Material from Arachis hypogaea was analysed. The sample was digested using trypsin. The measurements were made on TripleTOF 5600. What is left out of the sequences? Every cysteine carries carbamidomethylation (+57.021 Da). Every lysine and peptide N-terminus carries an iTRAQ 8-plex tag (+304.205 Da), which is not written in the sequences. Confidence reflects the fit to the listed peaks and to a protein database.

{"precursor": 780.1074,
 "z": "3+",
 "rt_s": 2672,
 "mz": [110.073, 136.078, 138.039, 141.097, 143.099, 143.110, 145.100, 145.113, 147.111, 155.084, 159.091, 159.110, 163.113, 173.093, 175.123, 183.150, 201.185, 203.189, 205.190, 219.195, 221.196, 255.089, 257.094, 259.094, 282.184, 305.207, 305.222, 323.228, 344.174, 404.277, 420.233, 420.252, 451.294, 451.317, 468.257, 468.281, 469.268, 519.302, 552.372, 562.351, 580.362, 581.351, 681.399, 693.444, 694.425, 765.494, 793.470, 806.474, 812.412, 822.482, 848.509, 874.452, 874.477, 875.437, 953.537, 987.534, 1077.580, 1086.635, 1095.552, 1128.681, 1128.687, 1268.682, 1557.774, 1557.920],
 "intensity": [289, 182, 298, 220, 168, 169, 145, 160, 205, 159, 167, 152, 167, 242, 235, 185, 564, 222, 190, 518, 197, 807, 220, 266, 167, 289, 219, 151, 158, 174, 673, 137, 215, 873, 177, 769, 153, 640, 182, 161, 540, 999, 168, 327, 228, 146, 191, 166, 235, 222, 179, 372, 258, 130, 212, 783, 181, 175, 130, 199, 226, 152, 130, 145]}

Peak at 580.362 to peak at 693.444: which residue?
The difference is 113.082, which corresponds to leucine or isoleucine (L/I), residue mass 113.084.

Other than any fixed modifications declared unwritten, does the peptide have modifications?
No, nothing to report.

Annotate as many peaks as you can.
451.317 -> y_1; 580.362 -> y_2; 693.444 -> y_3; 822.482 -> y_4; 953.537 -> y_5; 420.233 -> b_1; 519.302 -> b_2; 874.452 -> b_7; 987.534 -> b_8; 562.351 -> y_2-H2O; 468.257 -> y_5-H2O²⁺

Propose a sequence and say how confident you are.
DVPGSGGLVLSVMELEK (99%)

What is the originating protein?
Uncharacterized protein (Ahy_B03g066699, A0A445A4Y2), residues 702 to 718.

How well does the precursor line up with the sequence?
We calculate m/z 780.1098, so the error is -3.0 ppm.

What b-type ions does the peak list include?
b1, b2, b7 and b8.

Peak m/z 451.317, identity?
The peak at m/z 451.317 is assigned to y_1, which represents the last residue (K), charge 1+.